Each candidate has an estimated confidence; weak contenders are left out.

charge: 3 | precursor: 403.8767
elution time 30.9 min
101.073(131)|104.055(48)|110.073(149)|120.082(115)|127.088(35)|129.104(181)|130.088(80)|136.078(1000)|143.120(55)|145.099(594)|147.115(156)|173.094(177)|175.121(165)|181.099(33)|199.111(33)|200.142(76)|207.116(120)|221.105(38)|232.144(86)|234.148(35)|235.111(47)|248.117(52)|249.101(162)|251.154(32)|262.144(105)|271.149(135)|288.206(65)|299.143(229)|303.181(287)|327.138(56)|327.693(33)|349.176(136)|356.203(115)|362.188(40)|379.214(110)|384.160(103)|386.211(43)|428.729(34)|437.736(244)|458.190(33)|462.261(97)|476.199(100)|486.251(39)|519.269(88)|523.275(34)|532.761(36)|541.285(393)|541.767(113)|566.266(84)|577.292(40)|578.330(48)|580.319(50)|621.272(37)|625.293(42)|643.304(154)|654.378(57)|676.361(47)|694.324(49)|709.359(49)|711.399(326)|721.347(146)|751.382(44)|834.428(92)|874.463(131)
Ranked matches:
* TAYYGIHTQR - 0.99
Mods: none | Formula: C54H80N16O16 | Calculated monoisotopic mass: 1208.5938 Da | Mass error: +11.9 ppm | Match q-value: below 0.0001 | Measured neutral mass: 1208.608 Da | Order not fixed by the main ion series: T1-A2, H7-T8
Peak assignments: {"imm(Q)": 101.07, "imm(H)": 110.07, "imm(Y)": 136.08, "a2": 145.10, "b2": 173.09, "y1": 175.12, "internal AY-CO": 207.12, "internal AY": 235.11, "internal IH": 251.15, "y4-H2O++": 262.14, "y4++": 271.15, "internal YY-CO": 299.14, "y2": 303.18, "internal YY": 327.14, "y5++": 327.69, "y6++": 356.20, "internal YYG": 384.16, "y7-H2O++": 428.73, "y7++": 437.74, "y8++": 519.27, "y4-H2O": 523.28, "y5": 654.38, "y6": 711.40, "y7": 874.46}

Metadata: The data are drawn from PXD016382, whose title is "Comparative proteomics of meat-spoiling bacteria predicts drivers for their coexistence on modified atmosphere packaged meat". Experimental condition: material: bacterial cells; medium: meat simulation medium; time: exponential growth phase. Proteins were subjected to digestion with trypsin. The measurements used Q Exactive HF-X as the mass spectrometer and HCD for fragmentation.